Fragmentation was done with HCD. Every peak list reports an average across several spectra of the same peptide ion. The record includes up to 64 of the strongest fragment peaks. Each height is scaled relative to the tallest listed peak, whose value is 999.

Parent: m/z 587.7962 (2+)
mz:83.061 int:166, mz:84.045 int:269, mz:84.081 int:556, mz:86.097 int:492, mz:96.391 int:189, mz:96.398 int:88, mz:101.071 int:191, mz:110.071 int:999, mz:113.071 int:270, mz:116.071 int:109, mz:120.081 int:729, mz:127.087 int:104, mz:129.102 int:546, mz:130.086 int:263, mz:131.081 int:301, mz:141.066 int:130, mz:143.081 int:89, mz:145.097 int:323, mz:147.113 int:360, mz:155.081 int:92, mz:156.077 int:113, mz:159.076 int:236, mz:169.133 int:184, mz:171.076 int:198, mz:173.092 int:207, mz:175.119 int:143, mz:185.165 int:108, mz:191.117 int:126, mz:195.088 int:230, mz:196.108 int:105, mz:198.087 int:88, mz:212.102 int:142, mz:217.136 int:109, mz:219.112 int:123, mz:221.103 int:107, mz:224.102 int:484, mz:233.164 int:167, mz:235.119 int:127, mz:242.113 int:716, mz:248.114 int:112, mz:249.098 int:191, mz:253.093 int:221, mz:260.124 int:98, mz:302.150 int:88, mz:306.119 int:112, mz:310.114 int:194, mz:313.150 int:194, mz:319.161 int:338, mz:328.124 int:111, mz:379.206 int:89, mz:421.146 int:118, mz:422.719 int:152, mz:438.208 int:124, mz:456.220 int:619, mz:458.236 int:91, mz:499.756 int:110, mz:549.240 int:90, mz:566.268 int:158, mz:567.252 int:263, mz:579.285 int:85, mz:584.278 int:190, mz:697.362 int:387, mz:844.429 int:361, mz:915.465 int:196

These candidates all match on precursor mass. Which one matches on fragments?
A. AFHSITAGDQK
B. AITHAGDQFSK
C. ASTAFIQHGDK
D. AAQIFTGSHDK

Pick C, ASTAFIQHGDK.

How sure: secure, 99%
Annotated peaks: {"110.071": "Imm-H", "120.081": "Imm-F", "242.113": "b3-H2O", "456.220": "y4", "84.081": "Imm-K-NH3", "129.102": "y1-H2O", "86.097": "Imm-L/I", "697.362": "y6", "844.429": "y7", "147.113": "y1", "319.161": "y3", "145.097": "int(TA-CO)", "131.081": "a2", "84.045": "Imm-Q-NH3", "130.086": "y1-NH3", "567.252": "y5-NH3", "159.076": "b2", "195.088": "int(HG)", "173.092": "int(TA)", "915.465": "y8", "310.114": "int(HGD)", "313.150": "b4-H2O", "101.071": "Imm-Q", "584.278": "y5", "566.268": "y5-H2O", "422.719": "y7++", "141.066": "b2-H2O", "191.117": "int(AF-CO)", "438.208": "y4-H2O", "219.112": "int(AF)", "499.756": "y9-H2O++", "260.124": "b3", "155.081": "int(TA-H2O)", "458.236": "y8++", "379.206": "int(IQH)", "579.285": "precursor-NH3++"}